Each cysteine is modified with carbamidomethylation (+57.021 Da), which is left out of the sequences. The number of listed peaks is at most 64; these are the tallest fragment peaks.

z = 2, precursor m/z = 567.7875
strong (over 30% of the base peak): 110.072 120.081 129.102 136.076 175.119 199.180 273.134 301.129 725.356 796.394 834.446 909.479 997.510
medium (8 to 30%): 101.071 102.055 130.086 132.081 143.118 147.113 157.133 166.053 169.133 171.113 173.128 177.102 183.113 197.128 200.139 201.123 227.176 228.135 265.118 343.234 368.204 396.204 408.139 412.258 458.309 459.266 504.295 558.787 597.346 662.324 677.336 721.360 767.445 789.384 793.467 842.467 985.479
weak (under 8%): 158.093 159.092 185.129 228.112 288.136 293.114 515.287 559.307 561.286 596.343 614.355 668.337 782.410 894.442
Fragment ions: 102.06 is imm(E), 129.10 is y1-H2O, 130.09 is y1-NH3, 136.08 is imm(Y), 147.11 is y1, 265.12 is a2, 293.11 is b2, 343.23 is y3, 408.14 is b3, 515.29 is y5, 558.79 is parent-H2O^2+, 596.34 is y6-H2O, 614.36 is y6, 842.47 is y8
First choice: YEDLVGDPVK, probability 0.99
Mods: none | Elemental formula: C51H79N11O18 | Precursor error: -0.0 ppm | Explained intensity: 22% | Bonds covered: 6 of 9 | Precursor neutral mass: 1133.560 Da

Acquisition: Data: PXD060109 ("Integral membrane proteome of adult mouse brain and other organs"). The sample comes from Mus musculus. Recorded for this sample: genotype: wild type; material: lung; extract: integral membrane fraction (carbonate-extracted); time: adult. Digest: trypsin.